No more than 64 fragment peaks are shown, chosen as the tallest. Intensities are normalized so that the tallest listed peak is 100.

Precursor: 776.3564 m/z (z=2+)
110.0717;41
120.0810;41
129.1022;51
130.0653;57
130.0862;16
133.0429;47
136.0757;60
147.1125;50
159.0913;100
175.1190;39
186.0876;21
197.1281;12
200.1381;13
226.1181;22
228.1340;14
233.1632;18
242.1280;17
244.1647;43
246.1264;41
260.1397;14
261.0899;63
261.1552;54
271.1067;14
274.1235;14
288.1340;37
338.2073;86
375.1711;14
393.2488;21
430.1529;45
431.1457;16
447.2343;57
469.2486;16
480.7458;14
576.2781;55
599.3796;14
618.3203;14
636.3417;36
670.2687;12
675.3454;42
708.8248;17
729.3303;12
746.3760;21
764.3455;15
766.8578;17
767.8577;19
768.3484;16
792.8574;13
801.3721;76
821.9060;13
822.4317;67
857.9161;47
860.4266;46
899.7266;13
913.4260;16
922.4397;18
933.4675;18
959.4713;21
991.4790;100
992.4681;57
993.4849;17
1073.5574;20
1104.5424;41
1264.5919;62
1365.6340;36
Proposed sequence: WTC[Carbamidomethyl]IMNAVEWNK, 0.99
Monoisotopic mass: 1550.7010 Da; Bond coverage: 10 of 11; Source protein: eIF5-mimic protein 1 (BZW2, Q9Y6E2); Location: 298-309; Taxon: Homo sapiens; Neutral mass: 1550.698 Da; Order not fixed by the main ion series: I4-M5
Interpreted peaks:
W immonium 159.0913
y10 1264.5919
y3 447.2343
y4 576.2781
y2 261.1552
y1-H2O 129.1022
y1 147.1125
C(cam) immonium 133.0429
y7 860.4266
b3-H2O 430.1529
y5 675.3454
y9 1104.5424
b2 288.1340
y11 1365.6340
y6 746.3760
y1-NH3 130.0862
a2 260.1397
internal TC[Carbamidomethyl]I 375.1711

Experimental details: Material from Homo sapiens was analysed. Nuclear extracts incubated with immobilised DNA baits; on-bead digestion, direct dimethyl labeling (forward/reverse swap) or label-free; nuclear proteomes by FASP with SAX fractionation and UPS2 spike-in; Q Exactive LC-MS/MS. Experimental condition: strain: K562; treatment: none (nuclear proteome); extract: nuclear extract, FASP digest; method: label-free, SAX fractionation; fraction: SAX pH 4. These are HCD spectra.